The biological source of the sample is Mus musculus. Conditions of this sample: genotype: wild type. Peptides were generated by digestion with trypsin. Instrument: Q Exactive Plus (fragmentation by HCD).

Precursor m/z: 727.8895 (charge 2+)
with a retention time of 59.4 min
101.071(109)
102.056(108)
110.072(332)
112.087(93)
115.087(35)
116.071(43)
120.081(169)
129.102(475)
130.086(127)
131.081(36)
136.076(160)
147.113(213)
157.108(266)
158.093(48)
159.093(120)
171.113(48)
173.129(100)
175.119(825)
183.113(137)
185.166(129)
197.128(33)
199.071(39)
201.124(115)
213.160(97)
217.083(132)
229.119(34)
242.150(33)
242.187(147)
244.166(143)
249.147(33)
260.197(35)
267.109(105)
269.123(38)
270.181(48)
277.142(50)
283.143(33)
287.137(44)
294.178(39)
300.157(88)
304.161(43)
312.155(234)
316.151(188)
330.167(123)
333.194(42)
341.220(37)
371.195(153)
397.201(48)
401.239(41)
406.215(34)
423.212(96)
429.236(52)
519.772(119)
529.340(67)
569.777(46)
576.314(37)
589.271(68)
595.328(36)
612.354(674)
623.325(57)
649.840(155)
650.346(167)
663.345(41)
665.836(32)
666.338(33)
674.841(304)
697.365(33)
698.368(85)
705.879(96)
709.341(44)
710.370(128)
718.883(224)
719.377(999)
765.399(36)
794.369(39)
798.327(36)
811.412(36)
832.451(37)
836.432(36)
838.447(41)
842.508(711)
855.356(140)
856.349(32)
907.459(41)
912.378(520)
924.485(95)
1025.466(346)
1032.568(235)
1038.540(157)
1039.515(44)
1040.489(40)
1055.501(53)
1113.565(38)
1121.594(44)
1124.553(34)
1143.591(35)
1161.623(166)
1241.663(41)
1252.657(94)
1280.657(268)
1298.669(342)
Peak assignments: 719.377 -> precursor-NH3 2+, 175.119 -> y1, 1298.669 -> y11, 110.072 -> Imm-H, 1280.657 -> b11, 157.108 -> y1-H2O, 1032.568 -> y9, 718.883 -> precursor-H2O 2+, 650.346 -> y11 2+ 13C, 1161.623 -> y10, 1038.540 -> b9, 649.840 -> y11 2+, 519.772 -> b9 2+, 102.056 -> Imm-E, 423.212 -> b3, 924.485 -> b8, 1252.657 -> a11, 112.087 -> Imm-R-NH3, 623.325 -> b5, 277.142 -> b2-NH3, 158.093 -> y1-NH3, 397.201 -> b7-H2O 2+, 287.137 -> y2-NH3, 304.161 -> y2, 907.459 -> b8-NH3, 794.369 -> b7-NH3, 576.314 -> b10 2+, 341.220 -> internal LNL, 832.451 -> y7, 595.328 -> a5, 811.412 -> b7, 1143.591 -> y10-H2O
Call: RHESLTSLNLER
Estimated confidence: 99%
Intensity explained: 41%
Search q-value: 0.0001
Residues the ladder does not order: S4-L5, T6-S7
Likely interfering peptide: ISEVLGGSGYNSDR, 2+, precursor 727.35. Ions: 201.124 -> b2, 330.167 -> b3, 429.236 -> b4, 855.356 -> y8, 912.378 -> y9, 1025.466 -> y10